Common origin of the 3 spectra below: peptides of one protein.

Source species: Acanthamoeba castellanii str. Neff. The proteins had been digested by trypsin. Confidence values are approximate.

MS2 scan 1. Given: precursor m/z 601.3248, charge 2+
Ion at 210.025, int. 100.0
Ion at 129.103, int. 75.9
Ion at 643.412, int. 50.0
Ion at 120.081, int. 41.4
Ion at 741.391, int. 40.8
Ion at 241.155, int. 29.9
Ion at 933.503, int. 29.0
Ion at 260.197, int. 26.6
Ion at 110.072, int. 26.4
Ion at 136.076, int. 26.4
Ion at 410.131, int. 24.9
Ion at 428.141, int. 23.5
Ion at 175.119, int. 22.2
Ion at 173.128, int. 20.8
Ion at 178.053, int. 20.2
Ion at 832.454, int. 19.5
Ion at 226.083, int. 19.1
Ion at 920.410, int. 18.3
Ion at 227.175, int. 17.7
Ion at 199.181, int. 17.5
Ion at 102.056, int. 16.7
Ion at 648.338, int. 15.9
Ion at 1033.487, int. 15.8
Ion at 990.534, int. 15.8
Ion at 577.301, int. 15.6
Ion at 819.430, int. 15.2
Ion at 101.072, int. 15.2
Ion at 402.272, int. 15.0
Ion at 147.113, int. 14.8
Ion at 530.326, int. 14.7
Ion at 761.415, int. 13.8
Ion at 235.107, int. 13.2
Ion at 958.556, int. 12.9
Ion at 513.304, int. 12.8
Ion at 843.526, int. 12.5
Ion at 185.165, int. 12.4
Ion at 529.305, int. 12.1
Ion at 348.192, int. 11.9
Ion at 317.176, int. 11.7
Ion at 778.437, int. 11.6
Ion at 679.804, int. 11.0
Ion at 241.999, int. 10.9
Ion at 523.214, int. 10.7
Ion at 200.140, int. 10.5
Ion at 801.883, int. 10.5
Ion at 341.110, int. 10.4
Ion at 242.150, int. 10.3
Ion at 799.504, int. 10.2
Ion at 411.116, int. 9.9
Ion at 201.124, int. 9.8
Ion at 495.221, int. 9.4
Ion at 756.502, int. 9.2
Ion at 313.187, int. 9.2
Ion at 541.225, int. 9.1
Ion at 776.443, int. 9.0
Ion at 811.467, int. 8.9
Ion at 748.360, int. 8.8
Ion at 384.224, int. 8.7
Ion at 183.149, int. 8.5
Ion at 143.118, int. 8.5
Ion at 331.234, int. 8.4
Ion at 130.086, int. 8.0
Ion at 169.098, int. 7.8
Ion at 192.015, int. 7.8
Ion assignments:
y2	260.197
y3	331.234
y4	402.272
y5	530.326
y6	643.412
y7	756.502
y8	843.526
y9	958.556
y5-NH3	513.304
b2-H2O	226.083
b3-H2O	341.110
b4-H2O	428.141
b5-H2O	541.225
a1	102.056
internal-LQA	313.187
internal-LQAA	384.224
Imm-Q	101.072
Ranked matches:
* ENDSILQAAKL (prob. 99%)

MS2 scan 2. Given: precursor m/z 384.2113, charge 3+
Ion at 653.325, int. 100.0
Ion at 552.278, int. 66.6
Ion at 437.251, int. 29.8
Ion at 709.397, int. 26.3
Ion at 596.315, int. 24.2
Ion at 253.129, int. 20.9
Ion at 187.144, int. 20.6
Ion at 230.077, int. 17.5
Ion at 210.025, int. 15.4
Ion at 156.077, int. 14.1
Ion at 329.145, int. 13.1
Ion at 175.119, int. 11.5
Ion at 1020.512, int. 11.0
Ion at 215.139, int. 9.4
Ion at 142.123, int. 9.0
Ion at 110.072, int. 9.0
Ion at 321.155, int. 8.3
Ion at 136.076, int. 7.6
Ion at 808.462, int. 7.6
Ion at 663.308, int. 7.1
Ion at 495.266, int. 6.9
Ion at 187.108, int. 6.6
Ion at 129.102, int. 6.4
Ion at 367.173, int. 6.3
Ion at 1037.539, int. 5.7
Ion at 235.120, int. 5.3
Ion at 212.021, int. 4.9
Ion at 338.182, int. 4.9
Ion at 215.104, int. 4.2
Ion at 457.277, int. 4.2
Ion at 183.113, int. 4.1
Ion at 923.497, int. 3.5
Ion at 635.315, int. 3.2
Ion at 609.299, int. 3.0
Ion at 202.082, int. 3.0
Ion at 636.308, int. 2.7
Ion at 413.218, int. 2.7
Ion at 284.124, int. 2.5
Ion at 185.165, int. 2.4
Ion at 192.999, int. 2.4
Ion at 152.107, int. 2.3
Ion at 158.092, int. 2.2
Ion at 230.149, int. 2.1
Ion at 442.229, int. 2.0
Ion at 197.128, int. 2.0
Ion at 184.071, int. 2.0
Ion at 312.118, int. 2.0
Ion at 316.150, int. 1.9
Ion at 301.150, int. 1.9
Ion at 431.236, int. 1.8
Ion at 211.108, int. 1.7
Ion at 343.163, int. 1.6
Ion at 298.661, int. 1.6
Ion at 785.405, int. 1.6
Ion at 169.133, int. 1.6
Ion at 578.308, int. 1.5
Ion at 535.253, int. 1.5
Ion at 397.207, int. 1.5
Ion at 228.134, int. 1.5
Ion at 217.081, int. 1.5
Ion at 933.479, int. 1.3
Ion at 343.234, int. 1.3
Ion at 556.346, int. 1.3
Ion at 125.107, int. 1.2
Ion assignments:
y1	156.077
y2	253.129
y3	367.173
y4	495.266
y5	596.315
y5²⁺	298.661
y6	709.397
y7	808.462
y8	923.497
y9	1037.539
b2	228.134
b3	343.163
b4	442.229
y2-H2O	235.120
y5-H2O	578.308
y9-NH3	1020.512
b2-NH3	211.108
internal-NDV	329.145
internal-ITK	343.234
internal-ITKN	457.277
Imm-H	110.072
Ranked matches:
* LNDVITKNPH (prob. 99%)

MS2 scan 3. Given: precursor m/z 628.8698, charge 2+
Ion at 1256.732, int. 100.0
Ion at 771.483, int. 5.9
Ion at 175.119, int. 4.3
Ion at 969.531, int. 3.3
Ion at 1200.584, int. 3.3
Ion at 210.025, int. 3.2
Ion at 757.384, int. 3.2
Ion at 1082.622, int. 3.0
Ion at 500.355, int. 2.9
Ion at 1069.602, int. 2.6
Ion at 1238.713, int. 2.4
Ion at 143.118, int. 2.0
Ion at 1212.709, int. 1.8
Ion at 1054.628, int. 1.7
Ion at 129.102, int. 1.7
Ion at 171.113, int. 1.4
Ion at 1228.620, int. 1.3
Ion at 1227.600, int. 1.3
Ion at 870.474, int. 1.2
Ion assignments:
y1	175.119
y4	500.355
y6	771.483
b2	171.113
b7	757.384
b8	870.474
b9	969.531
b10	1082.622
y9-NH3	1069.602
a2	143.118
a10	1054.628
p	1256.732
Ranked matches:
* GIVTDRDIVLR (prob. 99%)

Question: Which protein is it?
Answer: CBS domain containing protein (ACA1_246090, L8GMN2).

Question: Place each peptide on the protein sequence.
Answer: LNDVITKNPH (7-16), ENDSILQAAKL (20-30), GIVTDRDIVLR (50-60).

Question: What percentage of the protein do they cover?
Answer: Together they cover 32 out of 149 residues (21%).